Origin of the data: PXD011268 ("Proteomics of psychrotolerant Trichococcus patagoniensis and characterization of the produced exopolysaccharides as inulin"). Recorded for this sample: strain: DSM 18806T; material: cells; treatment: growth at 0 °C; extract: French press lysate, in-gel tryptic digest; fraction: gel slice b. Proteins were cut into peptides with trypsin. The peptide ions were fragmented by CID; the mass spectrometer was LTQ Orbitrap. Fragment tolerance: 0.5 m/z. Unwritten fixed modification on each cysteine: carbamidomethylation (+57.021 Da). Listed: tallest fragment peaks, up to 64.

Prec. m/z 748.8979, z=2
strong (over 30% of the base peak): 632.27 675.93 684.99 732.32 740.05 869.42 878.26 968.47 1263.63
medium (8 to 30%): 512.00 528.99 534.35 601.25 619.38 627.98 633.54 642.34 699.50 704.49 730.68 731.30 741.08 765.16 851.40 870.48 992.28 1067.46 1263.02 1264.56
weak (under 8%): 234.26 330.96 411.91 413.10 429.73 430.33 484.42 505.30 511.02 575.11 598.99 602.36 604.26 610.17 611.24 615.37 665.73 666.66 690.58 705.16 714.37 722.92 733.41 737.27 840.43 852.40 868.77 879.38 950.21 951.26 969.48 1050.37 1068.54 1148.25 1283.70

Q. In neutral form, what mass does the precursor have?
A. 1495.781 Da = 2 × (m/z − 1.00728).

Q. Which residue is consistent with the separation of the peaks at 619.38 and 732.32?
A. A difference of 112.94 is observed; it matches leucine or isoleucine (L/I), residue mass 113.08.

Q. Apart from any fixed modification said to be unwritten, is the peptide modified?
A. The answer is no.

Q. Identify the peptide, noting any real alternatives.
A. VNSEVVHINRDSK - 0.99

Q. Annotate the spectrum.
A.
m/z 234.26: y2
m/z 330.96: y3-H2O
m/z 505.30: y4
m/z 512.00: b5-NH3
m/z 528.99: b5
m/z 534.35: y9²⁺
m/z 598.99: y10²⁺
m/z 601.25: y5-H2O
m/z 610.17: b6-H2O
m/z 611.24: b6-NH3
m/z 619.38: y5
m/z 632.27: b11²⁺
m/z 633.54: y11-H2O²⁺
m/z 642.34: y11²⁺
m/z 675.93: b12²⁺
m/z 699.50: y12²⁺
m/z 714.37: y6-H2O
m/z 732.32: y6
m/z 733.41: y6 M+1
m/z 737.27: a7
m/z 740.05: precursor-H2O²⁺
m/z 765.16: b7
m/z 851.40: y7-H2O
m/z 869.42: y7
m/z 870.48: y7 M+1
m/z 878.26: b8
m/z 879.38: b8 M+1
m/z 968.47: y8
m/z 969.48: y8 M+1
m/z 992.28: b9
m/z 1067.46: y9
m/z 1068.54: y9 M+1
m/z 1263.63: b11
m/z 1264.56: b11 M+1
m/z 1283.70: y11

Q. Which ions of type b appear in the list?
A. b5, b7, b8, b9, b11 and b12.

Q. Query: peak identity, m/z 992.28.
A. Assignment for m/z 992.28: b9, i.e. the first 9 residues (VNSEVVHIN), charge 1+.

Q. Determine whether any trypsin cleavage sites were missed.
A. 1 altogether: after R10.